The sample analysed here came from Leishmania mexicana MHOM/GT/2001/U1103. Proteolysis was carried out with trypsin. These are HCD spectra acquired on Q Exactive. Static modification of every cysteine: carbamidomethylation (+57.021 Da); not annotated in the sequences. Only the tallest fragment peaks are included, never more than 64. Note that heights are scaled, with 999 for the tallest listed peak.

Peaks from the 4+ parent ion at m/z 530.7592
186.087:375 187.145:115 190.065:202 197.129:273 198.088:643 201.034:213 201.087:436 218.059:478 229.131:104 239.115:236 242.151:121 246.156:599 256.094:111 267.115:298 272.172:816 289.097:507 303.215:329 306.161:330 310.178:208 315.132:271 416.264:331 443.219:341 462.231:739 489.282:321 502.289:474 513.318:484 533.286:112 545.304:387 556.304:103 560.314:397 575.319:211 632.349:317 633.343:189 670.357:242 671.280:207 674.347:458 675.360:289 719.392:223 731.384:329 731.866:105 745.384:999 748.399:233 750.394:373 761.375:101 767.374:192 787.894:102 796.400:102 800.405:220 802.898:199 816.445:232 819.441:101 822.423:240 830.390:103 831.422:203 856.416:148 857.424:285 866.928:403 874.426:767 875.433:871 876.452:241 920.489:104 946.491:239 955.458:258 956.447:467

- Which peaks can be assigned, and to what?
  y(2) +RK (303.215), y(4) +AD (489.282), y(5) +A (560.314), y(7) +ST (748.399), y(8) +A (819.441), y(9) +T (920.489), y(13)++ (674.347), y(14)++ +N (731.384), y(16)++ +AE (831.422), y(17)++ +A (866.928), b(2) +GC (218.059), b(3) +A (289.097), y(16)-H2O++ (822.423), a(2) (190.065), int AVA (242.151), int AEN (315.132)

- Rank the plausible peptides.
  GCAVAAENDGRVTASTAADRK, 0.99

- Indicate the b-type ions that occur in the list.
  b2 and b3.

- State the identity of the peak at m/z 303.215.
  You are looking at y(2) at m/z 303.215, which corresponds to the last 2 residues (RK), charge 1+.

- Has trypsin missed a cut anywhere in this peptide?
  2; cleavage was missed after R11 and R20.